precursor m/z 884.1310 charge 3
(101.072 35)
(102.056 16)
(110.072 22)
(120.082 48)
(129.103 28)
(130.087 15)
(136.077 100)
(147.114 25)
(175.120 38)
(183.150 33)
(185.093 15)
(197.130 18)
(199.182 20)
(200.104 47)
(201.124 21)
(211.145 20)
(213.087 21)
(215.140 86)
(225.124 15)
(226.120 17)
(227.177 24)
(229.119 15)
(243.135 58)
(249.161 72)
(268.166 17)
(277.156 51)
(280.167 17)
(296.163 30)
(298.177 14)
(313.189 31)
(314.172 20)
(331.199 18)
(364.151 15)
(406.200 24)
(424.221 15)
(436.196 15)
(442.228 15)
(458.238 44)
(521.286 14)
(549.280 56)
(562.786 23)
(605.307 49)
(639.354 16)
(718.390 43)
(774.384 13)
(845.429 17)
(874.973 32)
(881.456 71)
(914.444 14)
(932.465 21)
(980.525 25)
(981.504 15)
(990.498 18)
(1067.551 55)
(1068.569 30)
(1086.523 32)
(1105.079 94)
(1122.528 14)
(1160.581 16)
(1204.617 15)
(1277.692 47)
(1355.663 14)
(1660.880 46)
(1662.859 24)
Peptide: ELAQPSGGHLPQASPISVYLFPGER
Posterior probability: 99%
Chemical formula: C120H184N32O36
Calculated mass: 2649.3551 Da
Precursor mass error: +6.1 ppm
Backbone bonds with an ion: 12 of 24
Taxon: Homo sapiens
Precursor neutral mass: 2649.371 Da
What each peak is:
136.077	Imm-Y
1105.079	y21²⁺
215.140	a2
249.161	int. YL-CO
881.456	y7
243.135	b2
549.280	int. PSGGHL
1067.551	y9
277.156	int. YL
605.307	y5
120.082	Imm-F
200.104	int. AQ
1277.692	y11
1660.880	y15
458.238	y4
718.390	y6
175.120	y1
101.072	Imm-Q
183.150	int. LP-CO
313.189	int. LAQ
296.163	b3-H2O
980.525	y8
110.072	Imm-H
201.124	int. IS
211.145	int. LP
314.172	b3
990.498	b10
280.167	int. SPI-H2O
226.120	int. QP
639.354	y11²⁺
102.056	a1
436.196	int. PSGGH
225.124	b2-H2O
1204.617	y23²⁺
424.221	b4-H2O
185.093	int. PS
442.228	b4
298.177	int. SPI

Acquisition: The sample was obtained from Homo sapiens. Recorded for this sample: material: cell line; clinical group: cervical cancer; strain: ME180. Digested with trypsin. Fragmentation was carried out by HCD.